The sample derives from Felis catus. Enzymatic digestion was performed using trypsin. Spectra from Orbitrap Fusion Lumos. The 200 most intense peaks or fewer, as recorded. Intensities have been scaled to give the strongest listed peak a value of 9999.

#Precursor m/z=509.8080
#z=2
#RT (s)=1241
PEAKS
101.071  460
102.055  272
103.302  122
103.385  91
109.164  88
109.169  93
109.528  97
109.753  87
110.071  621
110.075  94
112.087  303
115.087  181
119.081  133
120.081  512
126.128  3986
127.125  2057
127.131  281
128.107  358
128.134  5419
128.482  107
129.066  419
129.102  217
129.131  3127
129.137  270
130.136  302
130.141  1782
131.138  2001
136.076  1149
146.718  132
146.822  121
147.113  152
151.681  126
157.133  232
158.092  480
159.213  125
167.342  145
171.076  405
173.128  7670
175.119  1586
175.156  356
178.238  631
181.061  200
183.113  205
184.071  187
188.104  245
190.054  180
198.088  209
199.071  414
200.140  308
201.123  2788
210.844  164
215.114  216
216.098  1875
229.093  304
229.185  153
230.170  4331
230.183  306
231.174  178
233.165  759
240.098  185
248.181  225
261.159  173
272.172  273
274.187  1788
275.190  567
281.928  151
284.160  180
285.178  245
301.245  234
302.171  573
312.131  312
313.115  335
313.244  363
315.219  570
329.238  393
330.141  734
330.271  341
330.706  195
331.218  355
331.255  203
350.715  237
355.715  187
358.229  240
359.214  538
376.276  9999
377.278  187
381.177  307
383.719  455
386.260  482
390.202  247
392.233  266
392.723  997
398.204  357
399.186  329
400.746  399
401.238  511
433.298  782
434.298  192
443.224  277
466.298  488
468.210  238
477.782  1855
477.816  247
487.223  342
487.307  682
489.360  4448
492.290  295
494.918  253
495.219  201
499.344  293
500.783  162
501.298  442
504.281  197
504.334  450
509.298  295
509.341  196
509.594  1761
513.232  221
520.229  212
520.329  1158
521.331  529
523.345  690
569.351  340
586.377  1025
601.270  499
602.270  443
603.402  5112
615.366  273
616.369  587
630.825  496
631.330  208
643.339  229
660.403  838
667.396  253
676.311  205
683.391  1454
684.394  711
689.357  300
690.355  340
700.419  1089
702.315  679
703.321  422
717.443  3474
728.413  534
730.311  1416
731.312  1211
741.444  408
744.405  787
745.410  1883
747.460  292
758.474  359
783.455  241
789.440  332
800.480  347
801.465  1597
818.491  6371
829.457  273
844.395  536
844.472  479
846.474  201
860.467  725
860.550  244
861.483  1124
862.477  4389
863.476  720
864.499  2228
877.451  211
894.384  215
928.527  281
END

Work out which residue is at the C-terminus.
Lysine, written K.

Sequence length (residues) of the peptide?
It contains 7 residues.

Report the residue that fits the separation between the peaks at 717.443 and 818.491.
Gap of 101.048 observed, consistent with residue mass 101.048 for threonine (T).

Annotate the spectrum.
reporter = 126.13, reporter = 127.13, reporter = 127.13, reporter = 128.13, reporter = 129.13, reporter = 129.14, reporter = 130.14, reporter = 130.14, reporter = 131.14, a2 = 173.13, b2-18 = 183.11, int TN-28 = 188.10, int TN-18 = 198.09, b2 = 201.12, int TN = 216.10, int NN = 229.09, tag ion = 230.17, tag ion M+1 = 231.17, b3-18 = 284.16, b3 = 302.17, int TNN-18 = 312.13, int TNN = 330.14, y4-17^2 = 350.72, y1 = 376.28, y1 M+1 = 377.28, b4-18 = 398.20, b4-17 = 399.19, y5-18^2 = 400.75, y5-17^2 = 401.24, int TNNL = 443.22, y2 = 489.36, precursor-17^2 = 501.30, b5-17 = 513.23, y3-17 = 586.38, y3 = 603.40, b6 = 643.34, y4-17 = 700.42, y4 = 717.44, y5-18 = 800.48, y5-17 = 801.47, y5 = 818.49

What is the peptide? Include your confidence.
TVTNNLK[TMT6plex], probability 98%

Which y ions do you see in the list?
y1, y2, y3, y4 and y5.